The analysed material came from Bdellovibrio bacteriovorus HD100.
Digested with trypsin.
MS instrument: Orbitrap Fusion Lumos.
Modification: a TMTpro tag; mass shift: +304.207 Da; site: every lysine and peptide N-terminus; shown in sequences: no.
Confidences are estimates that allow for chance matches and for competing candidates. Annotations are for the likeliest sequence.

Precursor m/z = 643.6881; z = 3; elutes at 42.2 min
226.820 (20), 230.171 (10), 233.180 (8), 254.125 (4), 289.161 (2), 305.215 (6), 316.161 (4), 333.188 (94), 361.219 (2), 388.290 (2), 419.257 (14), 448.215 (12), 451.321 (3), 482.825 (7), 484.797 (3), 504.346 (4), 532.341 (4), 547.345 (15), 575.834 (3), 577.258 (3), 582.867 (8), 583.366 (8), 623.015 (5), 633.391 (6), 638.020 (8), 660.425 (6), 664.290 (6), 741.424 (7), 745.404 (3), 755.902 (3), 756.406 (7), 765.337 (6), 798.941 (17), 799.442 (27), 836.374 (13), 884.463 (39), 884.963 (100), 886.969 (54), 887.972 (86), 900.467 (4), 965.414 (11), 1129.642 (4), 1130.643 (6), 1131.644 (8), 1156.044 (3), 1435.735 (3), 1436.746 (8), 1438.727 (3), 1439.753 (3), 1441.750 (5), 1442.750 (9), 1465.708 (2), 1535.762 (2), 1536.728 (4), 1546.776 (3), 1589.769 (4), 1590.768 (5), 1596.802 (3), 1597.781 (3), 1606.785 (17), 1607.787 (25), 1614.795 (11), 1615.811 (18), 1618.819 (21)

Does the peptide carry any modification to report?
No, none.

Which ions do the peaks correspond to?
333.19,y3
799.44,b9^2 isotope
798.94,b9^2
547.35,b4^2
419.26,b1
836.37,y8
448.22,y4
965.41,y9
638.02,precursor-NH3^3
583.37,b5^2 isotope
582.87,b5^2
482.83,b3^2
741.42,b8^2
305.22,cleaved tag
633.39,b6^2
664.29,y6
765.34,y7
532.34,b2
316.16,y3-NH3
504.35,a2
755.90,y11^2
577.26,y5

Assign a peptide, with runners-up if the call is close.
1. NLKEATSEDGTR - 0.99

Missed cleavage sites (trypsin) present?
1, after K3.

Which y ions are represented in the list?
y3, y4, y5, y6, y7, y8, y9 and y11.

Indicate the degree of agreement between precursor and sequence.
Computed m/z 643.6893, giving -1.8 ppm error.

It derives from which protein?
ABC-type organic solvent transporter, solute-binding periplasmic protein (Bd3120, Q6MIN3), residues 156 to 167.